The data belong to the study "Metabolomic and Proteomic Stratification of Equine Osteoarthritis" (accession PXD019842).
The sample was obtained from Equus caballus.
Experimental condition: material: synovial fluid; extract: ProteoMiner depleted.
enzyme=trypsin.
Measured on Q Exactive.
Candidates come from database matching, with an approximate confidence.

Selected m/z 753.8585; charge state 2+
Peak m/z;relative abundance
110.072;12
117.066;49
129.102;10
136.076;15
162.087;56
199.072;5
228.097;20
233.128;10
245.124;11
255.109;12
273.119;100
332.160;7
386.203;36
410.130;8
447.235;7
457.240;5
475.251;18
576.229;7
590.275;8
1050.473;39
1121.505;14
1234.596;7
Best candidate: [Carbamidomethyl]-SQLAPYAEDAQEK (40%); alternatively none of these (60%)
Interpreted peaks: b2+ at 273.119, a1+ at 117.066, y9+ at 1050.473, b3+ at 386.203, y4+ at 475.251, Imm-Y at 136.076, y10+ at 1121.505, b2-H2O+ at 255.109, a2+ at 245.124, y1-H2O+ at 129.102, y5+ at 590.275, y11+ at 1234.596, int. APY at 332.160, int. PYAED at 576.229, b4+ at 457.240